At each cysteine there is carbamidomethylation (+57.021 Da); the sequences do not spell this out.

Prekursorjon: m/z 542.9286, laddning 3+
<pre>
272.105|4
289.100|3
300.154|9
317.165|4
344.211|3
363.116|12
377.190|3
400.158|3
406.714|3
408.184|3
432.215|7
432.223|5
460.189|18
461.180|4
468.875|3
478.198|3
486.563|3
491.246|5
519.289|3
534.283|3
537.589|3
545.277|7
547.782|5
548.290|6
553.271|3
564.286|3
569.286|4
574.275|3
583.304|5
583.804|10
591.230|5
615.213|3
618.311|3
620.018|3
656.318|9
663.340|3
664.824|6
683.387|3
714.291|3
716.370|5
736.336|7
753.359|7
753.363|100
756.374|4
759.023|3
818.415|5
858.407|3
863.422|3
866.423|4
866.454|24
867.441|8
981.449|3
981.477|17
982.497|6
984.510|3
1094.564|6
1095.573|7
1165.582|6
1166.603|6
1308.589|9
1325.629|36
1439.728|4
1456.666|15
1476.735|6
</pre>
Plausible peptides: {"GLMCAIDLPSHEQR": "confident, 99%"}
Elemental formula: C67H111N21O22S2
Intensity explained: 61%
Bonds covered: 10 of 13
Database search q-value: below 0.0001
Taxon: Chryseobacterium nematophagum
Order not shown by the fragments: G1-L2, E12-R14
Identified fragments:
<pre>
272.105|4 ?
289.100|3 ?
300.154|9 ?
317.165|4 ?
344.211|3 ?
363.116|12 internal-MCA
377.190|3 y6++
400.158|3 ?
406.714|3 ?
408.184|3 ?
432.215|7 ?
432.223|5 y3
460.189|18 internal-CAID
461.180|4 ?
468.875|3 ?
478.198|3 ?
486.563|3 ?
491.246|5 y8++
519.289|3 ?
534.283|3 ?
537.589|3 ?
545.277|7 ?
547.782|5 y9++
548.290|6 ?
553.271|3 ?
564.286|3 ?
569.286|4 y4
574.275|3 ?
583.304|5 y10++
583.804|10 ?
591.230|5 ?
615.213|3 ?
618.311|3 ?
620.018|3 ?
656.318|9 y5
663.340|3 ?
664.824|6 ?
683.387|3 ?
714.291|3 ?
716.370|5 ?
736.336|7 y6-NH3
753.359|7 ?
753.363|100 y6
756.374|4 ?
759.023|3 ?
818.415|5 ?
858.407|3 ?
863.422|3 ?
866.423|4 ?
866.454|24 y7
867.441|8 ?
981.449|3 ?
981.477|17 y8
982.497|6 ?
984.510|3 ?
1094.564|6 y9
1095.573|7 y9 isotope
1165.582|6 y10
1166.603|6 ?
1308.589|9 y11-NH3
1325.629|36 y11
1439.728|4 ?
1456.666|15 y12
1476.735|6 ?
</pre>

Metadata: The sample was obtained from Chryseobacterium nematophagum. Experimental condition: material: culture supernatant (secreted proteins); time: overnight culture; extract: TCA precipitation. Proteolysis: trypsin. Source instrument: timsTOF HT.